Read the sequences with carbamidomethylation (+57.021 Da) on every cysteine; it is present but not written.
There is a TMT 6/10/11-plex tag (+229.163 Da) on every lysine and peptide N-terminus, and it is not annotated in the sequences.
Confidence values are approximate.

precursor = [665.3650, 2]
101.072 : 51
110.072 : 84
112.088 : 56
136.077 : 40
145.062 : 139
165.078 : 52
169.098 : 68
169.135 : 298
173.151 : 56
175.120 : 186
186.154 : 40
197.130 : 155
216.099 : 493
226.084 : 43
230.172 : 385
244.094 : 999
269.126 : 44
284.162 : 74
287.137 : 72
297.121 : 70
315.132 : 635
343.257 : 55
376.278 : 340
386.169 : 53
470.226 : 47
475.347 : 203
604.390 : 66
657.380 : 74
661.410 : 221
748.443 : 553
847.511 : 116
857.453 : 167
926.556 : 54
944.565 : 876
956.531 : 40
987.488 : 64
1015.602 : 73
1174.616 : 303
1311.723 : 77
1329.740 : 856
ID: LEGQAEVAQR (prob. 90%)
PTMs: only the fixed ones
Calculated monoisotopic mass: 1328.7251 Da
Matched intensity: 23%
Cleavages seen: 5 of 9
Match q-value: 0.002
Order taken from the database: E2-Q4, A5-E6, A8-Q9
Fragment matches: 175.120 = y(1), 987.488 = y(9), 343.257 = b(1), 657.380 = b(4), 857.453 = b(6), 956.531 = b(7), 1329.740 = precursor, 101.072 = imm(Q), 112.088 = imm(R-NH3), 230.172 = cleaved tag

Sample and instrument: Taxon: Cupriavidus necator H16. Sample details: strain: H16; material: cells. Cleaved with trypsin. These spectra were measured on Q Exactive. The peak lists were processed by MaxQuant, which moves fragments of known charge to their 1+ m/z.